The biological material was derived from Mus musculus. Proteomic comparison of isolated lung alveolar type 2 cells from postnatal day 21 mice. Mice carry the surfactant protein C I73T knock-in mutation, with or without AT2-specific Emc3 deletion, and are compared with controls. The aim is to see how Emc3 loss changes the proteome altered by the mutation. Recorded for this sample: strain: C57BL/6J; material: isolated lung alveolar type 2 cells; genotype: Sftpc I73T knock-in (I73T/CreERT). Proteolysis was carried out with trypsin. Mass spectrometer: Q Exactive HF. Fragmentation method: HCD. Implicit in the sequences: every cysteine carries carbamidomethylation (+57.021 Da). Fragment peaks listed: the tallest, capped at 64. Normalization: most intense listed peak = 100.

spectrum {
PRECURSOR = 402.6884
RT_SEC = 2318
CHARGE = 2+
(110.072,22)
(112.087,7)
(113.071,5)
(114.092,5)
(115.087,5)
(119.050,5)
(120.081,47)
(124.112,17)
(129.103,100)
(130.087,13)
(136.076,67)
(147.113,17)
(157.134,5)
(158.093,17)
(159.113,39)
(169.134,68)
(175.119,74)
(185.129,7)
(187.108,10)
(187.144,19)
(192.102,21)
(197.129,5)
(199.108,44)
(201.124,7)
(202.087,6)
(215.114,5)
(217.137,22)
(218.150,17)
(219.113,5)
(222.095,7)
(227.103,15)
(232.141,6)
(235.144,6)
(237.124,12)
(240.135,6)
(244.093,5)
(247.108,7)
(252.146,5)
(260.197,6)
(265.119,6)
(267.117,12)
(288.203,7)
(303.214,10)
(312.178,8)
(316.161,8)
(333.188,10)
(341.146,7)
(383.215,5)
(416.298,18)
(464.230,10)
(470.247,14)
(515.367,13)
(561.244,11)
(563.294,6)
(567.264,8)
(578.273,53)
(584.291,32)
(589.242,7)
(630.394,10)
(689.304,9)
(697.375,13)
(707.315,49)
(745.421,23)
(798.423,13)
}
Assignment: PENMTGR (99%)
PTMs: none
Formula: C31H53N11O12S
Precursor error: +3.3 ppm
Explained intensity: 29%
Bond coverage: 6 of 6
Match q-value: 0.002
Protein match: Cytochrome P450 4B1 (Cyp4b1, Q64462)
Taxon: Mus musculus
Observed mass: 803.362 Da
Peptide ends: one end was not made by the enzyme
Residues whose order the peaks leave open: none
Assigned peaks:
112.087	Imm-R-NH3
158.093	y1-NH3
175.119	y1
199.108	a2
215.114	y2-NH3
227.103	b2
232.141	y2
316.161	y3-NH3
333.188	y3
341.146	b3
464.230	y4
561.244	y5-NH3
578.273	y5
689.304	y6-H2O
707.315	y6